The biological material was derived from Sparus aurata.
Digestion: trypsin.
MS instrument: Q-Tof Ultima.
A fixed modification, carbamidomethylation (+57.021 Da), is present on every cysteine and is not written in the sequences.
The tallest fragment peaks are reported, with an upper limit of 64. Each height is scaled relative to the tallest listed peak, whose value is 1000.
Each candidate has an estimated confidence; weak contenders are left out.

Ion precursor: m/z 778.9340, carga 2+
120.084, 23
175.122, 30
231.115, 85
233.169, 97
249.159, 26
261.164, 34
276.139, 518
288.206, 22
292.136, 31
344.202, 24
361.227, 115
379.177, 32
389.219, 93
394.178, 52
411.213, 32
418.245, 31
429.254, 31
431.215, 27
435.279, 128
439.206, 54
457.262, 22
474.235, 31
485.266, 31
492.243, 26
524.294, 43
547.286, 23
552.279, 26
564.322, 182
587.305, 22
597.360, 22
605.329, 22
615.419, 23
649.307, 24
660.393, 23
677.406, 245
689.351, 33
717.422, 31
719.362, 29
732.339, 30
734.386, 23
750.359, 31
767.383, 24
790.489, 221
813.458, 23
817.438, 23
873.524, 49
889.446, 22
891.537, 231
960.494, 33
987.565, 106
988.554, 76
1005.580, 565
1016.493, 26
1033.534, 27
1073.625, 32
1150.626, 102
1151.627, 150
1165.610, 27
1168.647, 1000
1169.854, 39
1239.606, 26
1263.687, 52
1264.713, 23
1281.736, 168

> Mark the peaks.
- y1, 175.122
- y2, 288.206
- y3, 435.279
- y4, 564.322
- y5, 677.406
- y6, 790.489
- y7, 891.537
- y8, 1005.580
- y9, 1168.647
- y10, 1281.736
- b3, 276.139
- b4, 389.219
- b5, 552.279
- b7, 767.383
- y3-NH3, 418.245
- y4-NH3, 547.286
- y5-NH3, 660.393
- y7-H2O, 873.524
- y8-H2O, 987.565
- y8-NH3, 988.554
- y9-H2O, 1150.626
- y9-NH3, 1151.627
- y10-NH3, 1264.713
- b6-NH3, 649.307
- b7-NH3, 750.359
- a4, 361.227
- a5, 524.294
- FI-CO internal, 233.169
- FI internal, 261.164
- IYNT internal, 492.243
- F immonium, 120.084

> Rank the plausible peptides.
GAFIYNTLIEFIR (99%)